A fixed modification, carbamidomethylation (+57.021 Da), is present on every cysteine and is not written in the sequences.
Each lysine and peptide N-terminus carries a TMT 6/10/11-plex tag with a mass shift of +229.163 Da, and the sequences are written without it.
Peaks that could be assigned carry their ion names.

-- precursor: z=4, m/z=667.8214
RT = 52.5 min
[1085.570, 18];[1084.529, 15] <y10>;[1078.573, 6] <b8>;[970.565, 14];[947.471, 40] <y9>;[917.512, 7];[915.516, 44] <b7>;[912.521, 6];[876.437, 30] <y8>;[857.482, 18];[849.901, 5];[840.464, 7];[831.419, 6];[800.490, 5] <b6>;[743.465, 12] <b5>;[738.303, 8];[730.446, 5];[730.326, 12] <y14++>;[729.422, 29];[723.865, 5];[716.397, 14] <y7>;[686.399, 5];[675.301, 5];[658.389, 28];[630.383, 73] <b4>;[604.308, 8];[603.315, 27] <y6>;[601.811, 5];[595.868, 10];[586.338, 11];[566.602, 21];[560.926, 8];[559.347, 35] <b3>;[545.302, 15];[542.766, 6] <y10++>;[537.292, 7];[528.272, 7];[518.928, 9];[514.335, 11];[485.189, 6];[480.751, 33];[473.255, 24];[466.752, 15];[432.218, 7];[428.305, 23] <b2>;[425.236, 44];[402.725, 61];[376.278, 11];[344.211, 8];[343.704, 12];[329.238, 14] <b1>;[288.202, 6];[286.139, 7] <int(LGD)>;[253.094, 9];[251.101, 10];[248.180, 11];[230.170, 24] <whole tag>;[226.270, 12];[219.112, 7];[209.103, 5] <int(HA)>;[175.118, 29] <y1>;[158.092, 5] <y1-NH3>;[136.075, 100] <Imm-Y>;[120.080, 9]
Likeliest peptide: VVMALGDYMGASCHACIGGTNVR
Reliability: firm, 99%
Competing matches: -
Chemical formula: C108[13C]4H183N32[15N]O34S4 | Theoretical neutral mass: 2667.2593 Da | Matched intensity: 48% | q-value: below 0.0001 | Species: Homo sapiens | Measured neutral mass: 2667.256 Da

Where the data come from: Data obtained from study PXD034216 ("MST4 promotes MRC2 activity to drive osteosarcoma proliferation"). The sample was taken from Homo sapiens. Enzyme used for proteolysis: trypsin. MS/MS on Orbitrap Fusion, fragmentation by HCD.